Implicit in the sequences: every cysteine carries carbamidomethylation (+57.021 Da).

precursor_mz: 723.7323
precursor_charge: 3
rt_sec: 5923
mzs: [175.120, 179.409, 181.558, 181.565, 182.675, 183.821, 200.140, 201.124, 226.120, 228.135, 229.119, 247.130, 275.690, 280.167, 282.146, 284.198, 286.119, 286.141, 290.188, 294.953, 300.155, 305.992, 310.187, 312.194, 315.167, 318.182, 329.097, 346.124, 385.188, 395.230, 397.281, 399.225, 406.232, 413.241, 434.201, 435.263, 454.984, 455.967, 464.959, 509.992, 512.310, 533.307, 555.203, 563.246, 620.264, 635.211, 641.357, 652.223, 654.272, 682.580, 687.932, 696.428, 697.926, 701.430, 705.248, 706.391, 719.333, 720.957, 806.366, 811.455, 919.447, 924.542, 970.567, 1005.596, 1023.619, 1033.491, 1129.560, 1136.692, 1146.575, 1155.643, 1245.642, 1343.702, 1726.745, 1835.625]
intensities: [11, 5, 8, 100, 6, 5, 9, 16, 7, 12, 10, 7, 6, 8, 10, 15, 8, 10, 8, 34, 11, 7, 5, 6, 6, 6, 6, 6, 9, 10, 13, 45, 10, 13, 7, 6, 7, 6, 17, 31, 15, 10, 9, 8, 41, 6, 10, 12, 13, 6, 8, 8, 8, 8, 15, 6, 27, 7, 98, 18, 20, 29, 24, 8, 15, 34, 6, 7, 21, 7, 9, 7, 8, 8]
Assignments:
175.120  y1 +R
434.201  y4 +SGD
563.246  y5 +E
620.264  y6 +G
719.333  y7 +V
806.366  y8 +S
919.447  y9 +I
1033.491  y10 +N
1146.575  y11 +L
1245.642  y12 +V
229.119  b2 +DL
399.225  b3 +K[Acetyl]
512.310  b4 +I
641.357  b5 +E
811.455  b6 +K[Acetyl]
406.232  b6^2+
924.542  b7 +L
1023.619  b8 +V
1136.692  b9 +L
1129.560  y11-NH3
1005.596  b8-H2O
201.124  a2
200.140  internal LN-CO
228.135  internal LN
282.146  internal EK[Acetyl]-H2O
284.198  internal LK[Acetyl]
286.141  internal VGE
300.155  internal EK[Acetyl]
315.167  internal NIS
395.230  internal K[Acetyl]IE-H2O
397.281  internal LK[Acetyl]I
413.241  internal K[Acetyl]IE
Top candidate: DLK[Acetyl]IEK[Acetyl]LVLNISVGESGDR
ID confidence: 90%
Calculated mass: 2168.1689 Da
Matched intensity: 54%
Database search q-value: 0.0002
Measured neutral mass: 2168.175 Da
Order not fixed by the main ion series: D1-L2, S16-D18

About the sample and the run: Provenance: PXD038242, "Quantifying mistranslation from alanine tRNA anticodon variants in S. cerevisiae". The biological source of the sample is Saccharomyces cerevisiae. Recorded for this sample: material: cells; medium: medium lacking leucine and uracil. The proteins were cleaved with trypsin. Instrument: Orbitrap Eclipse (fragmentation by HCD).